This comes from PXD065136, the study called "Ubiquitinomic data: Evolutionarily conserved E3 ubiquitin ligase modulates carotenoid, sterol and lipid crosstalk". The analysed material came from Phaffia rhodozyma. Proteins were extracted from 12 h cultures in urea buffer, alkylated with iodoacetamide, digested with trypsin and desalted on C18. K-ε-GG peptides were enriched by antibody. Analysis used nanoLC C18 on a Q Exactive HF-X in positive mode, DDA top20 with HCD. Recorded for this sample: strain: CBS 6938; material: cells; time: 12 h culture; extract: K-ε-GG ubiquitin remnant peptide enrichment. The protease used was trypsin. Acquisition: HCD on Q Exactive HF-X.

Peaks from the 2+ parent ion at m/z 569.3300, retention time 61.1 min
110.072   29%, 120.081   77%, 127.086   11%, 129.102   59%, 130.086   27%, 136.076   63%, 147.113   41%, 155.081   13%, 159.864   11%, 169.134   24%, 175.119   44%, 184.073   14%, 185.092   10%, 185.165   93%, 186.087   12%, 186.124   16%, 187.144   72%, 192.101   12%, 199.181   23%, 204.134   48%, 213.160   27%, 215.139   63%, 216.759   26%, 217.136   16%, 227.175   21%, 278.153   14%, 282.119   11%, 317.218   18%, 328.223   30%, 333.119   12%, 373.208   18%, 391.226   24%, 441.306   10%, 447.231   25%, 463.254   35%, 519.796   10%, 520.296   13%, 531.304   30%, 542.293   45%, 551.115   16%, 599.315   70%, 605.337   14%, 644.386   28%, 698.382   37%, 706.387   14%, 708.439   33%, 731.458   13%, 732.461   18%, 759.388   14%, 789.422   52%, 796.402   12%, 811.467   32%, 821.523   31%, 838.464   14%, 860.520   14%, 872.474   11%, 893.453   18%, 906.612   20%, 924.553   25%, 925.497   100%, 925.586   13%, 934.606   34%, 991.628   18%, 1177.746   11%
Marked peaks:
175.119 → y1 +R
531.304 → y4 +GWI
644.386 → y5 +L
391.226 → y6^2 +H
838.464 → y7 +G
925.497 → y8 +S
463.254 → y8^2
519.796 → y9^2 +I
213.160 → b2 +VI
185.165 → a2
282.119 → internal-SGH
110.072 → imm. H
520.296 → y9^2 13C
Top hit: VISGHLGWIR
Confidence: 0.99
PTMs: none; Error: -0.0 ppm; Share of listed intensity explained: 25%; Cleavages seen: 7 of 9; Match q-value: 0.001; Neutral mass: 1136.645 Da
Further peaks fit a co-eluting peptide: TIILVGPPGSGK, charge 2, m/z 569.85; its peaks: y1 147.113, y2 204.134, b2 215.139, b3 328.223, b4 441.306, y6 542.293, y7 599.315, y8 698.382, y9 811.467, y10 924.553